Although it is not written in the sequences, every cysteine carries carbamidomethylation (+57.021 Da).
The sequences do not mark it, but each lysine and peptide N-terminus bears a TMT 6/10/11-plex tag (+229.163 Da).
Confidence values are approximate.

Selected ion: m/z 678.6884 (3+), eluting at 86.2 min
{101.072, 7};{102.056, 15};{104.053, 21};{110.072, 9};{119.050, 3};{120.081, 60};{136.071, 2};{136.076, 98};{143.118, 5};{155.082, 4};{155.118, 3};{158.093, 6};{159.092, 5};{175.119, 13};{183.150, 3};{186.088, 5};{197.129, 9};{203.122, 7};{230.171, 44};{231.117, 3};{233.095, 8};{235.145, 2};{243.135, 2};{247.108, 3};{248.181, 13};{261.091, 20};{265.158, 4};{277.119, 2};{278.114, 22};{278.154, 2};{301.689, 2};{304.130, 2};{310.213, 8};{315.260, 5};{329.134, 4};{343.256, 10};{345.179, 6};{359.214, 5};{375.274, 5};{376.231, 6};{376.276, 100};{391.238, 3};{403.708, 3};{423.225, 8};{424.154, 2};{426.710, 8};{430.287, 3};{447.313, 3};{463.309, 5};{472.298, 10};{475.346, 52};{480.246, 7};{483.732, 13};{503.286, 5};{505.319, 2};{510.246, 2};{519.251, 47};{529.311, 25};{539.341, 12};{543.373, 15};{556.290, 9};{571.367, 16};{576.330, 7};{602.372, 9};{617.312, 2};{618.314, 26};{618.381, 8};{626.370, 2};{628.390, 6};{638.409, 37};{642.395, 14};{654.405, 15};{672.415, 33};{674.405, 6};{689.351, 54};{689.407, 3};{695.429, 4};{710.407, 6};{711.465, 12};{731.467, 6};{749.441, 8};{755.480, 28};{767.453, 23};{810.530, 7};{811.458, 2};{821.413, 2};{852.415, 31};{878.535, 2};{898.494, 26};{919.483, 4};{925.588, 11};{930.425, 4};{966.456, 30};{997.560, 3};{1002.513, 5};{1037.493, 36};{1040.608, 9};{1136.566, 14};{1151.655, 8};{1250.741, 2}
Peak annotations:
* 376.276 = y1+
* 136.076 = imm Y
* 689.351 = b4+
* 475.346 = y2+
* 230.171 = whole tag
* 638.409 = y3+
* 1037.493 = b7+
* 852.415 = b5+
* 966.456 = b6+
* 618.314 = b3+
* 898.494 = y5+
* 767.453 = y4+
* 278.114 = internal YN
* 104.053 = imm M
* 261.091 = internal ME
* 102.056 = imm E
* 1136.566 = b8+
* 343.256 = b1+
* 749.441 = y4-H2O+
* 233.095 = internal ME-CO
* 203.122 = internal VM-CO
* 158.093 = internal NA-CO
* 315.260 = a1+
* 503.286 = b2+
* 186.088 = internal NA
* 997.560 = y6+
* 231.117 = internal VM
* 424.154 = internal MEY
Best hit: ICDAYNAVMEYVK [99%]
PTMs: only the fixed ones | Error: +3.2 ppm | Matched intensity: 54% | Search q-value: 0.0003 | Source protein: FACT complex subunit (SUPT16H, I3K3R1) | Residues: 322-334 | Protein's organism: Oreochromis niloticus | Observed mass: 2033.043 Da | Order not fixed by the main ion series: none

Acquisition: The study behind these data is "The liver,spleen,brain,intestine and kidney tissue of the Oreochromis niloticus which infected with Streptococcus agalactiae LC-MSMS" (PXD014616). The sample derives from Oreochromis niloticus niloticus. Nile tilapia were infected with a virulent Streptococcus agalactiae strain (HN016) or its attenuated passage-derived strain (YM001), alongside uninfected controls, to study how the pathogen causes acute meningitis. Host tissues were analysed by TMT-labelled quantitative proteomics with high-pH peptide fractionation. Experimental condition: fraction: 5. The protease used was trypsin. Spectra were recorded on Q Exactive using HCD fragmentation.